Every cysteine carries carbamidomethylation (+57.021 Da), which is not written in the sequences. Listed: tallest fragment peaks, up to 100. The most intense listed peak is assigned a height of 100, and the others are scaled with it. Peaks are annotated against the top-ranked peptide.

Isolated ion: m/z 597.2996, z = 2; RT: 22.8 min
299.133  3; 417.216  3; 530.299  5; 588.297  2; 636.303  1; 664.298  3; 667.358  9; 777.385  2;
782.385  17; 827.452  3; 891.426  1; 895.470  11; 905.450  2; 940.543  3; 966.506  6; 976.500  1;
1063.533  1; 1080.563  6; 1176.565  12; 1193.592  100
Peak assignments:
m/z 1193.59: prec
m/z 782.39: y7
m/z 895.47: y8
m/z 667.36: y6
m/z 966.51: y9
m/z 530.30: y5
m/z 417.22: y4
m/z 299.13: b3
m/z 664.30: b6
m/z 588.30: prec-H2O++
m/z 777.39: b7
m/z 891.43: b8
m/z 636.30: a6
Potential peptides: {"[Acetyl]-ANALDHLNAGR": "99%"}
Modifications: acetylation on the N-terminus | Formula: C49H80N18O17 | Mass error: -8.6 ppm | Matched intensity: 85% | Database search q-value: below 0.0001 | Species: Periconia digitata | Measured neutral mass: 1192.585 Da | Stretches of unproven order: A1-N2, A9-R11

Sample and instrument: The material is from Periconia digitata. Sample details: strain: Y3 (CNCM I-4278); material: mycelium. Peptides were generated by digestion with trypsin. Source instrument: timsTOF Pro.